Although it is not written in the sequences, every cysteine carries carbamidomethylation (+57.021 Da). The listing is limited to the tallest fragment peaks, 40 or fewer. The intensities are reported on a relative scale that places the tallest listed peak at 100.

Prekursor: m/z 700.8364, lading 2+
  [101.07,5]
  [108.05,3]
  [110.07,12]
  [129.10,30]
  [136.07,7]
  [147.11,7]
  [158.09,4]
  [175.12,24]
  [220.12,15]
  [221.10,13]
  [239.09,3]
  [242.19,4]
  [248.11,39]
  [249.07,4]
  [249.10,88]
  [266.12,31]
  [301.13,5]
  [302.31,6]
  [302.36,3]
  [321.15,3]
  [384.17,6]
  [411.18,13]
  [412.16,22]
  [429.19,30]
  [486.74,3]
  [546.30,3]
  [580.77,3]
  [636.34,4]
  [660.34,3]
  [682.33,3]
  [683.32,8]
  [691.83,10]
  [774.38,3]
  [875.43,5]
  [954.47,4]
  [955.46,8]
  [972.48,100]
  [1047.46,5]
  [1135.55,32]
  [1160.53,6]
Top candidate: QHYPTNNGSNIR
Match confidence: 99%
Molecular formula: C58H89N21O20 | Share of listed intensity explained: 78% | Cleavages seen: 7 of 11 | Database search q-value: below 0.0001 | Order taken from the database: Q1-H2, G8-I11
Peak labels: 101.07: a1, 110.07: Imm-H, 136.07: Imm-Y, 158.09: y1-NH3, 175.12: y1, 248.11: b2-H2O, 249.10: b2-NH3, 266.12: b2, 301.13: internal HY, 411.18: b3-H2O, 412.16: b3-NH3, 429.19: b3, 486.74: y9^2+, 546.30: y5, 660.34: y6, 691.83: p-H2O^2+, 774.38: y7, 875.43: y8, 954.47: y9-H2O, 955.46: y9-NH3, 972.48: y9, 1135.55: y10

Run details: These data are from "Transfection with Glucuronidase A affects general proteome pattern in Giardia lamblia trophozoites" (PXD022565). Material from Giardia duodenalis assemblage B was analysed. Experimental condition: strain: WBC6; material: trophozoites; genotype: wild type (untransfected); medium: modified TYI-S-33. Enzymatic digestion was performed using trypsin. The instrument was Q Exactive HF, and the fragmentation method was HCD.